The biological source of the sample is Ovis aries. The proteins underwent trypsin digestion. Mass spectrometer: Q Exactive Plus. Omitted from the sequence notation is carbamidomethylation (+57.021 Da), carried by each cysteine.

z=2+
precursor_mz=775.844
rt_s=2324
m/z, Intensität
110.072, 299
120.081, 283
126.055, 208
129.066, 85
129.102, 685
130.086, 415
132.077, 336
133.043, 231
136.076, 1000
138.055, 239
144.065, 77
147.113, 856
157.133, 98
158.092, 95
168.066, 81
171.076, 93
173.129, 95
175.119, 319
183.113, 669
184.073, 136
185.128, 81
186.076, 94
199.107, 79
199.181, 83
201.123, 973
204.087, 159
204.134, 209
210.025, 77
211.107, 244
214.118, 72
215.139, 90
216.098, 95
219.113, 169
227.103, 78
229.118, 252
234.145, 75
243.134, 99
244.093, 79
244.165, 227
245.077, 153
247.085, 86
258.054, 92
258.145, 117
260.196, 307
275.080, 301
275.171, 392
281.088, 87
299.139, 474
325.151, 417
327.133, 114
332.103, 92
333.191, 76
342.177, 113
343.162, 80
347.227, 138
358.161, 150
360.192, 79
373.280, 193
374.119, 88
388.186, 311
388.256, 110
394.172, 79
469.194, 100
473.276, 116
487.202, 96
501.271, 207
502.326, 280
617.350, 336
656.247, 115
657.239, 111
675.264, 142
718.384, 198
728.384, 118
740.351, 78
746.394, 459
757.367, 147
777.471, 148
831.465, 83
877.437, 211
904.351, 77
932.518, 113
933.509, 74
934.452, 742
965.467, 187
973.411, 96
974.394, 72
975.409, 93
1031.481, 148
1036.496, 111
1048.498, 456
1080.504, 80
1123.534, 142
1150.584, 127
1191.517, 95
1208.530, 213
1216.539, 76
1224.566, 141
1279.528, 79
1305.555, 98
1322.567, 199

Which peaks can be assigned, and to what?
147.113  y1
260.196  y2
373.280  y3
502.326  y4
617.350  y5
746.394  y6
877.437  y7
934.452  y8
1048.498  y9
1208.530  y10
1322.567  y11
229.118  b2
343.162  b3
129.102  y1-H2O
130.086  y1-NH3
728.384  y6-H2O
1031.481  y9-NH3
1191.517  y10-NH3
1305.555  y11-NH3
211.107  b2-H2O
325.151  b3-H2O
656.247  b6-H2O
201.123  a2
332.103  int CNG
358.161  int DEL
374.119  int EDE
487.202  int EDEL
133.043  C(cam) immonium

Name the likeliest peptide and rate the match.
EVNCNGMEDELIK [99%]

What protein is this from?
Uncharacterized protein (JEQ12_001018, A0A836APE8), residues 239 to 251; it is shared, with other genes numbering 1.